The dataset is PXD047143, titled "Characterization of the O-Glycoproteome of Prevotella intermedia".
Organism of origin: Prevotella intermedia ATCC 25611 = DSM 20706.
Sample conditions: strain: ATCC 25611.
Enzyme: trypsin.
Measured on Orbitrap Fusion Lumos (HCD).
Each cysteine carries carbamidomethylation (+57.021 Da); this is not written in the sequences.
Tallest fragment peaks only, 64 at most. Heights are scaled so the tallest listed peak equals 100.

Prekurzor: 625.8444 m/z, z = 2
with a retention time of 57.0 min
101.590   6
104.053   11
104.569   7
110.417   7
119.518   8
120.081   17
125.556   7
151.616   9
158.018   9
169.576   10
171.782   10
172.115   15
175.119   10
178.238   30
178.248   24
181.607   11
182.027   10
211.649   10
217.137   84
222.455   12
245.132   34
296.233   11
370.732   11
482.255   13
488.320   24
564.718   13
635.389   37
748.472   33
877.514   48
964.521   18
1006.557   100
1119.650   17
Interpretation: MLEELFSLIR - secure, 99%
Formula: C57H95N13O16S
Calculated mass: 1249.6740 Da
Error: +0.2 ppm
Backbone bonds with an ion: 7 of 9
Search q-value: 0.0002
Observed mass: 1249.674 Da
What each peak is: imm(M) (104.05), imm(F) (120.08), y1 (175.12), a2 (217.14), b2 (245.13), y4 (488.32), y5 (635.39), y6 (748.47), y7 (877.51), y8 (1006.56), y9 (1119.65)